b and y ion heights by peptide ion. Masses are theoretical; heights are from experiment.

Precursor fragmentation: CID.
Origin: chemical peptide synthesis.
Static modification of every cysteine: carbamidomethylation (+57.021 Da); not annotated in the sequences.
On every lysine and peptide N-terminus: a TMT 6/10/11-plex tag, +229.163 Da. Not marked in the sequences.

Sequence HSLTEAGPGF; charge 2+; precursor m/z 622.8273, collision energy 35
{925.49, 100.0} "b(7)"
{540.29, 80.0} "b(9)++"
{868.47, 69.0} "b(6)"
{320.16, 58.0} "y(3)"
{797.44, 36.0} "b(5)"
{377.18, 32.0} "y(4)"
{463.25, 19.0} "b(7)++"
{511.78, 17.0} "b(8)++"
{448.22, 14.0} "y(5)"
{567.35, 12.0} "b(3)"
{668.39, 12.0} "b(4)"
{454.26, 8.0} "b(2)"
{577.26, 7.0} "y(6)"
{434.74, 5.0} "b(6)++"
{678.31, 4.0} "y(7)"
{367.23, 3.0} "b(1)"
{399.22, 3.0} "b(5)++"
{223.11, 2.0} "y(2)"
{878.43, 2.0} "y(9)"
{1079.57, 2.0} "b(9)"
{791.39, 1.0} "y(8)"

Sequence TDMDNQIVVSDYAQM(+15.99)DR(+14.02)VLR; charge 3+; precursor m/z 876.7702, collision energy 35
{692.31, 100.0} "b(4)"
{591.31, 97.0} "y(9)++"
{969.00, 82.0} "y(16)++"
{1447.69, 81.0} "b(11)"
{934.41, 68.0} "b(6)"
{279.20, 61.0} "y(4)++"
{1047.50, 58.0} "b(7)"
{446.24, 57.0} "b(2)"
{791.41, 53.0} "y(13)++"
{1092.03, 46.0} "y(18)++"
{1227.60, 39.0} "b(19)++"
{1245.63, 35.0} "b(9)"
{1146.57, 34.0} "b(8)"
{1171.05, 32.0} "b(18)++"
{1149.55, 31.0} "y(19)++"
{577.29, 25.0} "b(3)"
{806.36, 24.0} "b(5)"
{819.45, 23.0} "y(6)"
{288.20, 20.0} "y(2)"
{557.39, 19.0} "y(4)"
{1181.61, 17.0} "y(9)"
{648.82, 13.0} "y(10)++"
{947.51, 13.0} "y(7)"
{1026.51, 13.0} "y(17)++"
{387.27, 10.0} "y(3)"
{331.22, 9.0} "b(1)"
{672.42, 9.0} "y(5)"
{509.78, 8.0} "y(8)++"
{1018.55, 8.0} "y(8)"
{741.87, 7.0} "y(12)++"
{1121.52, 7.0} "b(17)++"
{1482.74, 6.0} "y(12)"
{1610.76, 6.0} "b(12)"
{1332.67, 5.0} "b(10)"
{336.71, 4.0} "y(5)++"
{911.98, 4.0} "y(15)++"
{410.23, 3.0} "y(6)++"
{474.26, 3.0} "y(7)++"
{1296.64, 3.0} "y(10)"
{1383.67, 2.0} "y(11)"
{1581.81, 2.0} "y(13)"
{1681.79, 2.0} "b(13)"
{1822.95, 1.0} "y(15)"

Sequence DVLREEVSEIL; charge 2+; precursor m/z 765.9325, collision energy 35
{643.84, 100.0} "b(9)++"
{700.39, 80.0} "b(10)++"
{486.27, 13.0} "b(6)++"
{579.32, 12.0} "b(8)++"
{1286.68, 11.0} "b(9)"
{345.20, 10.0} "b(1)"
{1186.67, 9.0} "y(10)"
{1070.60, 6.0} "b(7)"
{535.81, 5.0} "b(7)++"
{557.35, 5.0} "b(3)"
{713.45, 5.0} "b(4)"
{971.54, 5.0} "b(6)"
{421.75, 4.0} "b(5)++"
{444.27, 4.0} "b(2)"
{593.84, 4.0} "y(10)++"
{1087.60, 4.0} "y(9)"
{689.37, 3.0} "y(6)"
{544.30, 2.0} "y(9)++"
{842.49, 2.0} "b(5)"
{974.52, 2.0} "y(8)"
{1157.64, 2.0} "b(8)"
{245.19, 1.0} "y(2)"
{1399.76, 1.0} "b(10)"